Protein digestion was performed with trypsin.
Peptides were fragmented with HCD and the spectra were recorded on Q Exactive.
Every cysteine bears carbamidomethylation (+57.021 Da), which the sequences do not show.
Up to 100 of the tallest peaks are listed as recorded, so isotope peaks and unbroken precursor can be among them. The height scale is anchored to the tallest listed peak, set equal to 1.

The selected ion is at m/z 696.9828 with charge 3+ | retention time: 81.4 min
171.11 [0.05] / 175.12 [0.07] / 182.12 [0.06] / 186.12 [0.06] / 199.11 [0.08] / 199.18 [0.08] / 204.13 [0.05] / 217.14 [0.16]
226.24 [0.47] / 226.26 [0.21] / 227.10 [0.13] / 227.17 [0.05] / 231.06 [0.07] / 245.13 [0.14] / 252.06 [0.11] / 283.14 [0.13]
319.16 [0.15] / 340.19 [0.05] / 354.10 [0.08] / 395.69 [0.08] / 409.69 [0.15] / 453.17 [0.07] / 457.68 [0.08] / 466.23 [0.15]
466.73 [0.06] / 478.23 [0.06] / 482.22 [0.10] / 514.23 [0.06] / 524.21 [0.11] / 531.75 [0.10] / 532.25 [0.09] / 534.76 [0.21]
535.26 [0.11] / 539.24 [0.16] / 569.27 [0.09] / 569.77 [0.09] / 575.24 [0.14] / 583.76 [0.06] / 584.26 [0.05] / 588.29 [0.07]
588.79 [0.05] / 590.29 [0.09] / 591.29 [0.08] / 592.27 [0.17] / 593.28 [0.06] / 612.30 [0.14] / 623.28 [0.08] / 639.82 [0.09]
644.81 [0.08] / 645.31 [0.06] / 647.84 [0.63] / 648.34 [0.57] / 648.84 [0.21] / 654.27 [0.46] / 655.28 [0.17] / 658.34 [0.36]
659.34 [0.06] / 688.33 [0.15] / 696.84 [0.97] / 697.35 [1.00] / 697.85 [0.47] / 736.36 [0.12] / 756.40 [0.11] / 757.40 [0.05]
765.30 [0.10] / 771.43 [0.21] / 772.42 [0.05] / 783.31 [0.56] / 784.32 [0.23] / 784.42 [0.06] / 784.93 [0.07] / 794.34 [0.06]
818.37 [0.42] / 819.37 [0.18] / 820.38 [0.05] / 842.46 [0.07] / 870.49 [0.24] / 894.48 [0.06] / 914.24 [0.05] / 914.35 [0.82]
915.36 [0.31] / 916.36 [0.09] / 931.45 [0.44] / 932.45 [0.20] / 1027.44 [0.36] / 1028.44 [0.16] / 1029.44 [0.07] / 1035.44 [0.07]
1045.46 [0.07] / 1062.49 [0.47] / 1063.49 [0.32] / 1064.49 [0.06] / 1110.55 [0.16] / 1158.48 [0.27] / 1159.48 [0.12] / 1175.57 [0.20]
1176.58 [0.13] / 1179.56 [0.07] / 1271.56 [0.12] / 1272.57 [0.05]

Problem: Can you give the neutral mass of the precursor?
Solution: From (m/z − 1.00728) × 3 we get 2087.927 Da.

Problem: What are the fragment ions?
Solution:
ion	m/z
y3 +GDK	319.16
y4 +Y	482.22
y5 +G	539.24
y6 +N[Deamidated]	654.27
y7 +E	783.31
y8 +M	914.35
y8(2+)	457.68
y9 +I	1027.44
y9(2+)	514.23
y10 +M	1158.48
y11 +I	1271.56
b4	478.23
b5 +N	592.27
b7 +PE	818.37
b7(2+)	409.69
b8 +I	931.45
b8(2+)	466.23
b9 +M	1062.49
b9(2+)	531.75
b10 +I	1175.57
b10(2+)	588.29
y7-H2O	765.30
b2-NH3	227.10
b5-NH3	575.24
b9-NH3	1045.46
internal-IM-CO	217.14
internal-IM	245.13
internal-ANP	283.14
internal-PEI	340.19
b8(2+)+i	466.73
b9(2+)+i	532.25
b10(2+)+i	588.79
b5+i	593.28
y6+i	655.28
y7+i	784.32
b7+i	819.37
b7+2i	820.38
y8+i	915.36
y8+2i	916.36
b8+i	932.45
y9+i	1028.44
y9+2i	1029.44
b9+i	1063.49
b9+2i	1064.49
y10+i	1159.48
b10+i	1176.58
y11+i	1272.57

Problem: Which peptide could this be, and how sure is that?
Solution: {"DKYANPEIMIMEN[Deamidated]GYGDK": "98%"}

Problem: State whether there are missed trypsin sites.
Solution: The chain stayed uncut after K2, which makes 1.

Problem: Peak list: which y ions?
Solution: y3, y4, y5, y6, y7, y8, y9, y10 and y11.

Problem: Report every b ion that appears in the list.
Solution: b4, b5, b7, b8, b9 and b10.